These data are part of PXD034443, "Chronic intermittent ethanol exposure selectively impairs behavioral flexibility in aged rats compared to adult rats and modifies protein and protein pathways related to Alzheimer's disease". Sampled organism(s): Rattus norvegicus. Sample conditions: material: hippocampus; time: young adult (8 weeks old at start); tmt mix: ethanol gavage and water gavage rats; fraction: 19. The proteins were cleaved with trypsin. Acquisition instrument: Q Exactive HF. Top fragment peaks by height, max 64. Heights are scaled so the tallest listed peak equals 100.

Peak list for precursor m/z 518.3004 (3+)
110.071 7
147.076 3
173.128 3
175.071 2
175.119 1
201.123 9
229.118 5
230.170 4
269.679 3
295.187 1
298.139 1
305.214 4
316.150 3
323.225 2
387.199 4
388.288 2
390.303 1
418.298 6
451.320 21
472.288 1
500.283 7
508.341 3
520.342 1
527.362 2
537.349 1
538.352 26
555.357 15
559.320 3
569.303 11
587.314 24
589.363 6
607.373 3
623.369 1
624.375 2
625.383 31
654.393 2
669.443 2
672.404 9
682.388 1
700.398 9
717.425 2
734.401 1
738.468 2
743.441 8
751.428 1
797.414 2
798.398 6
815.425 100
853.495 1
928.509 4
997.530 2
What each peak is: {"y1": 451.320, "y2": 538.352, "y2++": 269.679, "y3": 625.383, "y4": 738.468, "y5": 853.495, "b3": 387.199, "b4": 500.283, "b5": 587.314, "b6": 700.398, "b7": 815.425, "b8": 928.509, "y2-H2O": 520.342, "y3-H2O": 607.373, "b5-H2O": 569.303, "b6-H2O": 682.388, "b7-H2O": 797.414, "b7-NH3": 798.398, "b9-H2O": 997.530, "a4": 472.288, "a5": 559.320, "a6": 672.404, "SS-CO internal": 147.076, "LS-CO internal": 173.128, "SS internal": 175.071, "LS internal": 201.123, "ID internal": 229.118, "SID-H2O internal": 298.139, "SID internal": 316.150, "cleaved tag": 305.214}
Potential peptides:
* RTELSIDISSK[+304.2071] (confidence 99%)
Mods: a TMTpro tag on K11; Chemical formula: C60[13C]7H118N16[15N]2O23; Monoisotopic mass: 1551.8793 Da; Mass error: +0.1 ppm; Intensity explained: 81%; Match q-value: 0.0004; Residues the ladder does not order: R1-E3